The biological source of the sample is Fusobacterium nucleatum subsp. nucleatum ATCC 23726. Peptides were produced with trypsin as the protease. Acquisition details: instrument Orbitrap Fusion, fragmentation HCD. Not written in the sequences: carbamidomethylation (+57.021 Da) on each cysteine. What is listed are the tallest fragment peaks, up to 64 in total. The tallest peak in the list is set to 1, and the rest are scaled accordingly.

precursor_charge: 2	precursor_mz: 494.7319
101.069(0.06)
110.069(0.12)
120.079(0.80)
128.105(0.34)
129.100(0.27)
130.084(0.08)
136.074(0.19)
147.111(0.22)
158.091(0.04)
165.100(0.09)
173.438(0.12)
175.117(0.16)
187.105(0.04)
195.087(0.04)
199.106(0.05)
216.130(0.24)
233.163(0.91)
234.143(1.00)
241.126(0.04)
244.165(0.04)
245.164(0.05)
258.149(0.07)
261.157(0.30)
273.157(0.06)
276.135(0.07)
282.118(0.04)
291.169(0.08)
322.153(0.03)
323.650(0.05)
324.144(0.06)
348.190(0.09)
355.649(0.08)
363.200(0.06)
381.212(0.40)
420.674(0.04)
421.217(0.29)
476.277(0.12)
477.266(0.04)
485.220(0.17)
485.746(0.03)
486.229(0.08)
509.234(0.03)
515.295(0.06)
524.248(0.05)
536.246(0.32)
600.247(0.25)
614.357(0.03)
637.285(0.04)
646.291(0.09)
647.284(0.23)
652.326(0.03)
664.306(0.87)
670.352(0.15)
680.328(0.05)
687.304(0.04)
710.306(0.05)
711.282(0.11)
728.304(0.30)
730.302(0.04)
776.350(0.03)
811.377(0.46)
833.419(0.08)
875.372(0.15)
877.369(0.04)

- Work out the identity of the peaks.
  120.079 [imm F], 136.074 [imm Y], 158.091 [y1-17], 175.117 [y1], 233.163 [a2], 261.157 [b2], 322.153 [y2], 355.649 [y5-18(2+)], 421.217 [y3-64], 485.220 [y3], 486.229 [b4-18], 536.246 [y4-64], 600.247 [y4], 664.306 [y5-64], 710.306 [y5-18], 711.282 [y5-17], 728.304 [y5], 811.377 [y6-64], 875.372 [y6]

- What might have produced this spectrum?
  1) IFQDYM(ox)R, probability 99%

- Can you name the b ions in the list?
  b2.

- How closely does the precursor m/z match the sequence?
  The calculated m/z is 494.7315, so the error is +0.9 ppm.